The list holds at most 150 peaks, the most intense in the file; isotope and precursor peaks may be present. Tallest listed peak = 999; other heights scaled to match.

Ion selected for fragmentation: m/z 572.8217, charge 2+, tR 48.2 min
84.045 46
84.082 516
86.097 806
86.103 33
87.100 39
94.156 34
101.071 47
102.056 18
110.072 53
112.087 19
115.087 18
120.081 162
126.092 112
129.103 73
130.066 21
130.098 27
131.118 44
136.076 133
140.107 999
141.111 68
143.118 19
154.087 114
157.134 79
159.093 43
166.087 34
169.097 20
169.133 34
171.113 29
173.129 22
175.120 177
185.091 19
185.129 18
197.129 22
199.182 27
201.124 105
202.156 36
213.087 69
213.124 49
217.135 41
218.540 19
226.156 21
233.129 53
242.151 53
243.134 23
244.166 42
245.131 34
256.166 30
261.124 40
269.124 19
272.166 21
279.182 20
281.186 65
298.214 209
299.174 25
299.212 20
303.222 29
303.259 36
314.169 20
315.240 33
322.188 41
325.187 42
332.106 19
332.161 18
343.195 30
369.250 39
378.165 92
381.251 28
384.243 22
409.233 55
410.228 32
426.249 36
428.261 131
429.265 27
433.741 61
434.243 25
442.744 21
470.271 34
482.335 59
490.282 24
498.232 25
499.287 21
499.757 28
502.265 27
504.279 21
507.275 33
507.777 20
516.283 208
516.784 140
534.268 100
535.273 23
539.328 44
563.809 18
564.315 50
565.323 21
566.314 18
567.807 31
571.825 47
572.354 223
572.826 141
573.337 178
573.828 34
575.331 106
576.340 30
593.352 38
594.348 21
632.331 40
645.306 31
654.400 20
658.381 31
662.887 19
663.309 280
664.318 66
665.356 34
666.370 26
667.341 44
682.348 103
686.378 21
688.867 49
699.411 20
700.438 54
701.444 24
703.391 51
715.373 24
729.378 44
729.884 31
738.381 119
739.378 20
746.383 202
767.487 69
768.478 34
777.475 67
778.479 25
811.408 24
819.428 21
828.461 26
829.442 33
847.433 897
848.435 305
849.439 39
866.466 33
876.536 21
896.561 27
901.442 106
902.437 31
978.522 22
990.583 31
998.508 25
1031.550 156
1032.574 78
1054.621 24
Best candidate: LK[Propionyl]K[Propionyl]ERPDF
Estimated confidence: high, 90%
Modified residues: propionylation on K2 and propionylation on K3
Chemical formula: C53H85N13O15
Mass error: +0.0 ppm
Cleavages seen: 6 of 7
Protein's organism: Homo sapiens
Identified fragments: 84.045 immonium E-H2O | 86.097 immonium L/I | 87.100 immonium L/I M+1 | 102.056 immonium E | 112.087 immonium R-NH3 | 120.081 immonium F | 166.087 y1+ | 281.186 b2-NH3+ | 298.214 b2+ | 332.161 y5++ | 378.165 y3+ | 384.243 b5++ | 470.271 internal K[Propionyl]ER | 482.335 b3+ | 490.282 b7++ | 498.232 internal ERPD | 507.275 y7-H2O++ | 507.777 y7-H2O++ M+1 | 516.283 y7++ | 516.784 y7++ M+1 | 534.268 y4+ | 535.273 y4+ M+1 | 564.315 precursor-NH3++ | 572.826 precursor++ | 594.348 b4-NH3+ | 645.306 y5-H2O+ | 663.309 y5+ | 664.318 y5+ M+1 | 767.487 b5+ | 847.433 y6+ | 848.435 y6+ M+1 | 849.439 y6+ M+2 | 1031.550 y7+

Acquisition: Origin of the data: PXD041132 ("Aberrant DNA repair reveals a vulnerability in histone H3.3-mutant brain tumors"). The biological material was derived from Homo sapiens. Sample conditions: strain: U2OS; material: cells (histone gel bands from total extract). Cleaved with trypsin. Peptides were fragmented with HCD and the spectra were recorded on Q Exactive HF.